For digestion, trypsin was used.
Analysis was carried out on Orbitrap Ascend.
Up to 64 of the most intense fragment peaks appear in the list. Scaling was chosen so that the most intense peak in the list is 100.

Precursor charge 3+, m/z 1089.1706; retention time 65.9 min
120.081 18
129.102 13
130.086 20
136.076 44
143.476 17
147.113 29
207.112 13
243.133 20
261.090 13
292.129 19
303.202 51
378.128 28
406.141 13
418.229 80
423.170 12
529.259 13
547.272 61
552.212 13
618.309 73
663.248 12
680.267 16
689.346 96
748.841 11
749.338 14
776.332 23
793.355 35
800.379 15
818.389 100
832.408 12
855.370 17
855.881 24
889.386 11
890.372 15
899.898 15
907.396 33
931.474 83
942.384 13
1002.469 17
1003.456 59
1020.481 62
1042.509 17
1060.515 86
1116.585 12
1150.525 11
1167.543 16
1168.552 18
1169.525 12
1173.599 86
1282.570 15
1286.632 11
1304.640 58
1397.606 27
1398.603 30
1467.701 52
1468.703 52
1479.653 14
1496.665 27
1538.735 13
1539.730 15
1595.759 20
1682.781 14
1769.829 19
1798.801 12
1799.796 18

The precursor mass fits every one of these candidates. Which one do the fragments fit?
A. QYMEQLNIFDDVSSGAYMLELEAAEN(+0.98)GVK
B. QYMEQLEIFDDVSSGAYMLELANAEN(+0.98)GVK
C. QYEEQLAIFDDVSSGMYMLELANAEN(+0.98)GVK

QYMEQLNIFDDVSSGAYMLELEAAEN(+0.98)GVK, candidate A. b and y ion matches: 28 for A, 10 for B and 7 for C.

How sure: 99%
Interpreted peaks: imm(F) = 120.081, y1-H2O = 129.102, y1-NH3 = 130.086, imm(Y) = 136.076, y1 = 147.113, LE internal = 243.133, ME internal = 261.090, b2 = 292.129, y3 = 303.202, FDD internal = 378.128, b3-NH3 = 406.141, y4 = 418.229, b3 = 423.170, y5-H2O = 529.259, y5 = 547.272, b4 = 552.212, y6 = 618.309, b5-NH3 = 663.248, b5 = 680.267, y7 = 689.346, b6-NH3 = 776.332, b6 = 793.355, y8-H2O = 800.379, y8 = 818.389, b7-H2O = 889.386, b7-NH3 = 890.372, b7 = 907.396, y9 = 931.474, b8-H2O = 1002.469, b8-NH3 = 1003.456, b8 = 1020.481, y10-H2O = 1042.509, y10 = 1060.515, b9-NH3 = 1150.525, b9 = 1167.543, b9 isotope = 1168.552, y11 = 1173.599, b10 = 1282.570, y12-H2O = 1286.632, y12 = 1304.640, b11 = 1397.606, b11 isotope = 1398.603, y13 = 1467.701, y13 isotope = 1468.703, b12-NH3 = 1479.653, b12 = 1496.665, y14 = 1538.735, y14 isotope = 1539.730, y15 = 1595.759, y16 = 1682.781, y17 = 1769.829, b16 = 1798.801, b16 isotope = 1799.796